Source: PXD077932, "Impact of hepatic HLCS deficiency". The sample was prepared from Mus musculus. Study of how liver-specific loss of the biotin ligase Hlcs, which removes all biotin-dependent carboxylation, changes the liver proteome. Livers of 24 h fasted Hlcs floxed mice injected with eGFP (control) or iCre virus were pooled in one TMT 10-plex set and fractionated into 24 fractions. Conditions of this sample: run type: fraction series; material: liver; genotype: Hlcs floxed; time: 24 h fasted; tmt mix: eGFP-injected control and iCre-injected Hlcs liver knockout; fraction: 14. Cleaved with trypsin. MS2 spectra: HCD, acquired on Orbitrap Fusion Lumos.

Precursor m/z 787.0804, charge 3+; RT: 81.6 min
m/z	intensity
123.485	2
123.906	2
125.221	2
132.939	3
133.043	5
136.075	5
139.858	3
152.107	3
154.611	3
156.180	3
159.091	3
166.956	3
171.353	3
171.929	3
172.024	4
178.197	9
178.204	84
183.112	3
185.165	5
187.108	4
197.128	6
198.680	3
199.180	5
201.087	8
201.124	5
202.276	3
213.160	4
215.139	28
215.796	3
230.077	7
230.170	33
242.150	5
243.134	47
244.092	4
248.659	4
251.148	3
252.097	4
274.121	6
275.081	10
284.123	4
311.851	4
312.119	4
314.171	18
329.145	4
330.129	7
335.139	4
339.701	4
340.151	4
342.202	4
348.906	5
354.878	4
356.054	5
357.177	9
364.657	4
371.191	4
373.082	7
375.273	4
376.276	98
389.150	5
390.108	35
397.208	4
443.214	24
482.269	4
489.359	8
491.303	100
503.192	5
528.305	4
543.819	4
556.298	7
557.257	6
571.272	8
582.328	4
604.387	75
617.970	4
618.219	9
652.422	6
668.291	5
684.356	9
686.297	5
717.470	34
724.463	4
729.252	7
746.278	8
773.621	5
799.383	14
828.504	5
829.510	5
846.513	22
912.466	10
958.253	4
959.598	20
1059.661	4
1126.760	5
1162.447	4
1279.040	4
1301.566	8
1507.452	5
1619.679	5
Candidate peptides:
#1 IEAELQDIC(+57.02)NDVLELLDK(+229.16)	99%
PTMs: carbamidomethylation on C9 and a TMT 6/10/11-plex tag on K18
Elemental formula: C99[13C]4H172N23[15N]O36S
Error: +0.1 ppm
Share of listed intensity explained: 66%
Bond coverage: 14 of 17
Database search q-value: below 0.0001
From protein: 14-3-3 protein beta/alpha (Ywhab, Q9CQV8)
Residues: 88-105
Species: Mus musculus
Residues whose order the peaks leave open: I1-E2, C9-D11
Identified fragments: y1 = 376.276, y2 = 491.303, y3 = 604.387, y4 = 717.470, y5 = 846.513, y6 = 959.598, b2 = 243.134, b3 = 314.171, b4 = 443.214, b5 = 556.298, b6 = 684.356, b7 = 799.383, b8 = 912.466, b11 = 1301.566, y5-H2O = 828.504, a2 = 215.139, a5 = 528.305, int(VL-CO) = 185.165, int(EA) = 201.087, int(VL) = 213.160, int(ND) = 230.077, int(LQ) = 242.150, int(QD) = 244.092, int(IC(+57.02)) = 274.121, int(C(+57.02)N) = 275.081, int(EAE-H2O) = 312.119, int(NDV) = 329.145, int(EAE) = 330.129, int(VLE) = 342.202, int(LQD) = 357.177, int(ELQ) = 371.191, int(DIC(+57.02)) = 389.150, int(C(+57.02)ND) = 390.108, int(DIC(+57.02)N) = 503.192, Imm-C(cam) = 133.043, tag ion = 230.170